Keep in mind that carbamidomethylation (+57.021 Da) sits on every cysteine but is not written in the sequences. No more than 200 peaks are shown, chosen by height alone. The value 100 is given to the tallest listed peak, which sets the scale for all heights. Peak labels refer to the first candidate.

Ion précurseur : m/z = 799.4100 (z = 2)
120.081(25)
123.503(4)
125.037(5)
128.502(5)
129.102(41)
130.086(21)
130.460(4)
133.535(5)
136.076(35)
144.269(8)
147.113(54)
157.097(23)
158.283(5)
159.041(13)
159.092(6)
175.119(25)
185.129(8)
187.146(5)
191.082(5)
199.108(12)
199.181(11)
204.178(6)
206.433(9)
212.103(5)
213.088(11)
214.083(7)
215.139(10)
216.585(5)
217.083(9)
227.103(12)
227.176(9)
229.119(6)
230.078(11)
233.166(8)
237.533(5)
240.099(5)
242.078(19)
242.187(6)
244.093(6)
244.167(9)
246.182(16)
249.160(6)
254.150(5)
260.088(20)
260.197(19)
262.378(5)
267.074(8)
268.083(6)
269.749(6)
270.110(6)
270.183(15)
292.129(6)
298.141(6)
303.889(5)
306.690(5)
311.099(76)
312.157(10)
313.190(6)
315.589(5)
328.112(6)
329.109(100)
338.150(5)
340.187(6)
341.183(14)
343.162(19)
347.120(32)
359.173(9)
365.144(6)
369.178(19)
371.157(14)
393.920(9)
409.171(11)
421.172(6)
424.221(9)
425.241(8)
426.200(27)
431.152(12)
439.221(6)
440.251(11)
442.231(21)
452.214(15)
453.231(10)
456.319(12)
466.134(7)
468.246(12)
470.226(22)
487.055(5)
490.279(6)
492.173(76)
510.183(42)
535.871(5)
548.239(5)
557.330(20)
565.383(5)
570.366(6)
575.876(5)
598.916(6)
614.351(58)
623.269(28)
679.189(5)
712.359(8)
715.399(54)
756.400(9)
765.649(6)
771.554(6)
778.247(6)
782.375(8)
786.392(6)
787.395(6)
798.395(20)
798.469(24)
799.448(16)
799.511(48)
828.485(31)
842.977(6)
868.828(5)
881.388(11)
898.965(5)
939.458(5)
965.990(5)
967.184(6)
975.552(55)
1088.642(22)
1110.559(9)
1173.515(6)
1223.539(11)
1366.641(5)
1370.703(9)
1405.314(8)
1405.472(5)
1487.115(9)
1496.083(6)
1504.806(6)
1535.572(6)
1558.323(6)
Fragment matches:
mz,ion
147.113,y_1+ +K
246.182,y_2+ +V
557.330,y_5+ +PDV
614.351,y_6+ +G
715.399,y_7+ +T
828.485,y_8+ +I
975.552,y_9+ +F
1088.642,y_10+ +L
159.041,b_1+ +(carb)-D
260.088,b_2+ +T
347.120,b_3+ +S
510.183,b_4+ +Y
623.269,b_5+ +L
129.102,y_1-H2O+
130.086,y_1-NH3+
242.078,b_2-H2O+
329.109,b_3-H2O+
492.173,b_4-H2O+
187.146,internal IT-CO
213.088,internal PD
215.139,internal IT
270.110,internal GPD
312.157,internal PDV
369.178,internal GPDV
371.157,internal TGPD
424.221,internal YLF
120.081,imm. F
136.076,imm. Y
Proposed peptide: (carb)-DTSYLFITGPDVVK 99%
Molecular formula: C73H112N16O24
Calculated monoisotopic mass: 1596.8035 Da
Error: +1.2 ppm
Explained intensity: 45%
Backbone bonds with an ion: 11 of 13

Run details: Sample source (organism): Homo sapiens. Experimental condition: clinical group: histologically normal; time: adult; material: CD4+ T cells; extract: basic reversed-phase peptide fractionation; method: basic reversed-phase fractionation, LTQ Orbitrap Elite; fraction: 22. Peptides were generated by digestion with trypsin. Fragmentation was carried out by HCD.